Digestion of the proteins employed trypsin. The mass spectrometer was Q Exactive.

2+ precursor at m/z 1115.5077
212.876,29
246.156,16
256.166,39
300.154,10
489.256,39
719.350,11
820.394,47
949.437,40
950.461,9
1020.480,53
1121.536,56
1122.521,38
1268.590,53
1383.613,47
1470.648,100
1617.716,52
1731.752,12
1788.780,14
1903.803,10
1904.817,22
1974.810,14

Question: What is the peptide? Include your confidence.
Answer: AAIADGNFSDFTAETTEGWAR (confidence 0.99)

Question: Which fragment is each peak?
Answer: y(2) = 246.156; y(4) = 489.256; y(6) = 719.350; y(7) = 820.394; y(8) = 949.437; y(9) = 1020.480; y(10) = 1121.536; y(11) = 1268.590; y(12) = 1383.613; y(13) = 1470.648; y(14) = 1617.716; y(15) = 1731.752; y(16) = 1788.780; y(17) = 1903.803; b(3) = 256.166; IAD internal = 300.154; y(17)+i = 1904.817

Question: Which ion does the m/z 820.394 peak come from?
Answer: The ion y(7) gives the peak at m/z 820.394; it corresponds to the last 7 residues (TTEGWAR), charge 1+.